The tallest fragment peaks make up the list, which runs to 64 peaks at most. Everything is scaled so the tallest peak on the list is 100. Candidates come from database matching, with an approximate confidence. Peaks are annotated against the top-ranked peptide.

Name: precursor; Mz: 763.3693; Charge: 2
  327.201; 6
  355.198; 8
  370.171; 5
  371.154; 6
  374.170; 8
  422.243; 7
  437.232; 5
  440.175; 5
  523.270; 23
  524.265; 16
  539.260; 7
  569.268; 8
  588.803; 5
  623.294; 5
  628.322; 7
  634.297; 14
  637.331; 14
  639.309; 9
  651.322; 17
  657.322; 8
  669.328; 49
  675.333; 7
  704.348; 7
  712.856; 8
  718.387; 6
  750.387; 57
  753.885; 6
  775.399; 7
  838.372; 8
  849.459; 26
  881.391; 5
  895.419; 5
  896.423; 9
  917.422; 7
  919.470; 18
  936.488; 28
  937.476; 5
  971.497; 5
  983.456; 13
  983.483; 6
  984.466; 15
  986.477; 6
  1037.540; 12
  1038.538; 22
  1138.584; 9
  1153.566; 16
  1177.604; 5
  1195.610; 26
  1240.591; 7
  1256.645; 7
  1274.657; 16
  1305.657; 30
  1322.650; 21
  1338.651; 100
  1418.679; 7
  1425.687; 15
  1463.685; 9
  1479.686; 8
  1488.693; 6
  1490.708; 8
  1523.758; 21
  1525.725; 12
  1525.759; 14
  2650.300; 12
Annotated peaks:
422.243	y4
569.268	y5 +M[Oxidation]
896.423	y8 +NNV
983.456	y9 +S
1153.566	y11 +GI
1240.591	y12 +S
669.328	y13^2 +P
712.856	y14^2 +S
651.322	y6-NH3
718.387	y7-CH4SO
637.331	y13-CH4SO^2
1525.725	prec
984.466	y9 iso1
Proposed sequence: TSPSGISNNVM[Oxidation]GFAK (prob. 0.99)
Calculated mass: 1524.7242 Da
Error: -0.1 ppm
Explained intensity: 21%
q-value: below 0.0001
Source protein: Inositol phosphoceramide mannosyltransferase 3 (SPAC17G8.11c, Q10323)
Position in protein: 162-176
Measured neutral mass: 1524.724 Da
Order taken from the database: G5-I6, N8-V10, G12-K15

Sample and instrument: The sample was sourced from Schizosaccharomyces pombe 927. Sample details: material: mitochondria; extract: anti-cMyc immunoprecipitate. Protease used: trypsin. Instrument of acquisition: timsTOF Pro.